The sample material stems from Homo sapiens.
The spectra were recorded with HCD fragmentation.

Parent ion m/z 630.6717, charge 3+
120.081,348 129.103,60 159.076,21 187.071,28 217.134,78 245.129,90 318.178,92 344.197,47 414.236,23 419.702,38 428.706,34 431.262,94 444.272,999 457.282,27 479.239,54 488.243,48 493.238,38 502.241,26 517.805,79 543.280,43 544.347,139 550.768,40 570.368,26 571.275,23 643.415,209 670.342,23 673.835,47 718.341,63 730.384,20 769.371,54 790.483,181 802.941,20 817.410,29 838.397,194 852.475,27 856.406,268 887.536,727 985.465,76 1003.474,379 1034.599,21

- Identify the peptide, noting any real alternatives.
  ADVKEPESFPFVILGNK
Assignment confidence: 99%

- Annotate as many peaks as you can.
  y3 at 318.178, y4 at 431.262, y5 at 544.347, y6 at 643.415, y7 at 790.483, y8 at 887.536, y8^2 at 444.272, y9 at 1034.599, y9^2 at 517.805, y14^2 at 802.941, y15^2 at 852.475, b2 at 187.071, b4 at 414.236, b5 at 543.280, b7 at 769.371, b8 at 856.406, b8^2 at 428.706, b9 at 1003.474, b9^2 at 502.241, b10^2 at 550.768, b12^2 at 673.835, b13^2 at 730.384, y1-H2O at 129.103, b8-H2O at 838.397, b8-H2O^2 at 419.702, b9-H2O at 985.465, b9-H2O^2 at 493.238, a2 at 159.076, internal-FP-CO at 217.134, internal-FP at 245.129, internal-PFV at 344.197, internal-PFVI at 457.282, internal-PFVIL at 570.368, imm(F) at 120.081